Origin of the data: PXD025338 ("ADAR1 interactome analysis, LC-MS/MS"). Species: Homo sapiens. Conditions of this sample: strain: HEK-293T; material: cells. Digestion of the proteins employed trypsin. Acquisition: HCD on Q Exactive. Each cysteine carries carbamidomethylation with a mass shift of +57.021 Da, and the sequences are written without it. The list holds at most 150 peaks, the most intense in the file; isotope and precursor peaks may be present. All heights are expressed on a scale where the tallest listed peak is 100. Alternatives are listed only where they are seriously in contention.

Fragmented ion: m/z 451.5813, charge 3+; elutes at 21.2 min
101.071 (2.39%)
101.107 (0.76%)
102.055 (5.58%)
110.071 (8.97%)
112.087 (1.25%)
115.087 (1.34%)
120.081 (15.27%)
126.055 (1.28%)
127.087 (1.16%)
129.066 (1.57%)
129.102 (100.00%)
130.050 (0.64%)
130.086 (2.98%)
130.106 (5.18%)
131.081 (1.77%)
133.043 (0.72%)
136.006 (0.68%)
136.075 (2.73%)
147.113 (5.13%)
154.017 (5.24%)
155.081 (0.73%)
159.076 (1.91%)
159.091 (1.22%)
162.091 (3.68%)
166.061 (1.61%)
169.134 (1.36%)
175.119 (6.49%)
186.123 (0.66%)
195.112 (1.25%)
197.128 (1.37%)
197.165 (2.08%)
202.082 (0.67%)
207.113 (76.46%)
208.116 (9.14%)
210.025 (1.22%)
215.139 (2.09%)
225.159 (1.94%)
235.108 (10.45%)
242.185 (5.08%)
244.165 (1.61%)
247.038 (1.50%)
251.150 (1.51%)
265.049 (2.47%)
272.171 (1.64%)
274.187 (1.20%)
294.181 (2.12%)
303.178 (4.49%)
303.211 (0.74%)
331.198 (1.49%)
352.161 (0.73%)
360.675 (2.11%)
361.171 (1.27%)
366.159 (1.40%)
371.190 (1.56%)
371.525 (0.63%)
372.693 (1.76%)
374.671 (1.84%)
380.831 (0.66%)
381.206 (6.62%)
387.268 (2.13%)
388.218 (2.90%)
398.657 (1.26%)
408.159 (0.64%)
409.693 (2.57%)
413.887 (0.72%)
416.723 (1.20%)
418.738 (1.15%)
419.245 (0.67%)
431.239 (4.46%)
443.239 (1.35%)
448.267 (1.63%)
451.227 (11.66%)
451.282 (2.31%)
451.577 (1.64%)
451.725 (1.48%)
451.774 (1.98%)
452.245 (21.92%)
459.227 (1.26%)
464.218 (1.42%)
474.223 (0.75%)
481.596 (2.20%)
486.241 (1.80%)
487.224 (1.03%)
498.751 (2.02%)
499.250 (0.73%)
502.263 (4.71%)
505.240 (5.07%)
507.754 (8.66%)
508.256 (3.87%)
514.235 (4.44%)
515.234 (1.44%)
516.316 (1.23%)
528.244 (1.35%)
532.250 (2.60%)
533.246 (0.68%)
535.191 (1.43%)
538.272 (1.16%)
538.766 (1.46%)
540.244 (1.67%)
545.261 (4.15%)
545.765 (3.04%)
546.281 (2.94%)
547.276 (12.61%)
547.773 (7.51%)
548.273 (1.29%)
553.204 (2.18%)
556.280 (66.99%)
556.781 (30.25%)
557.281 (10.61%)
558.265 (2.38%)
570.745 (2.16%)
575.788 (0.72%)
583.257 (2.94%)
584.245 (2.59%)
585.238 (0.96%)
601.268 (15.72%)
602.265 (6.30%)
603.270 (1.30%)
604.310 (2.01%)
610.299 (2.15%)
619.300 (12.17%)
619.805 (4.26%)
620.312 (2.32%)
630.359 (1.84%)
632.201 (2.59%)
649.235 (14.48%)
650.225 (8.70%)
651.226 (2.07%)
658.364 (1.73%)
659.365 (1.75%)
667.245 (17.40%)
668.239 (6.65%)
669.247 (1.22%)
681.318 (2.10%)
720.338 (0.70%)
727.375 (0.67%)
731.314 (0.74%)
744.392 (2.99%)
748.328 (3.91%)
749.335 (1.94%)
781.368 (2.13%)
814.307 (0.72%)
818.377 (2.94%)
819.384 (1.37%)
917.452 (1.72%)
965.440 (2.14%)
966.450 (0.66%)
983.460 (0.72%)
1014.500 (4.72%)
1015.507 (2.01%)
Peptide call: LKPPVH(ox)YNGPSK - 0.55
Observed mass: 1351.722 Da
Fragment assignments:
101.11,immonium K
110.07,immonium H
129.10,y1-H2O
130.09,y1-NH3
130.11,y1-H2O isotope
136.08,immonium Y
147.11,y1
225.16,b2-NH3
242.19,b2
294.18,internal PPV
331.20,y3
371.19,y4-NH3
388.22,y4
409.69,y7++
413.89,y11+++
459.23,y8++
498.75,y9-H2O++
499.25,y9-H2O++ isotope
502.26,y5
507.75,y9++
508.26,y9++ isotope
547.28,y10-H2O++
547.77,y10-H2O++ isotope
548.27,y10-H2O++ 2nd isotope
556.28,y10++
556.78,y10++ isotope
557.28,y10++ 2nd isotope
610.30,internal PPVH(ox)Y
818.38,y7
819.38,y7 isotope
917.45,y8
1014.50,y9
1015.51,y9 isotope